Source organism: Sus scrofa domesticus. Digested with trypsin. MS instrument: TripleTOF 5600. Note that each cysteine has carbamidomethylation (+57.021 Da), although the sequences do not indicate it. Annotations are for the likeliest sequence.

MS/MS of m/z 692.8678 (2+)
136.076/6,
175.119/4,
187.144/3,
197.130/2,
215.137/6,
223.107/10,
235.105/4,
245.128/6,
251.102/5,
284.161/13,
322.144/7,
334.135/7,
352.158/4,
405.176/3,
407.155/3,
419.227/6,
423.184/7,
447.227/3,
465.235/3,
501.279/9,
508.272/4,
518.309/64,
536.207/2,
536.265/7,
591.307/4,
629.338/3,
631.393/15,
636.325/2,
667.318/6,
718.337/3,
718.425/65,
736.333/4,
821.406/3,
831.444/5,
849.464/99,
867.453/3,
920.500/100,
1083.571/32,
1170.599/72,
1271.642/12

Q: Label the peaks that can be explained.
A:
y1 +R: 175.119
y4 +PFV: 518.309
y5 +I: 631.393
y6 +S: 718.425
y7 +M: 849.464
y8 +A: 920.500
y9 +Y: 1083.571
y10 +S: 1170.599
y11 +T: 1271.642
y11(2+): 636.325
b2 +LT: 215.137
b4 +SY: 465.235
b5 +A: 536.265
b6 +M: 667.318
y4-NH3: 501.279
y7-H2O: 831.444
b2-H2O: 197.130
b3-H2O: 284.161
b4-H2O: 447.227
b7-H2O: 736.333
a2: 187.144
internal SY-CO: 223.107
internal PF: 245.128
internal SY: 251.102
immonium Y: 136.076

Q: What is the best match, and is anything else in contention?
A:
1. LTSYAMSIPFVR - high

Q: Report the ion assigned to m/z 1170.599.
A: m/z: 1170.599 | Ion: y10 | Description: the last 10 residues (SYAMSIPFVR), charge 1+

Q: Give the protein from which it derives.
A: Trifunctional enzyme subunit alpha, mitochondrial (HADHA, Q29554), residues 268 to 279 (other genes whose proteins hold it: 16).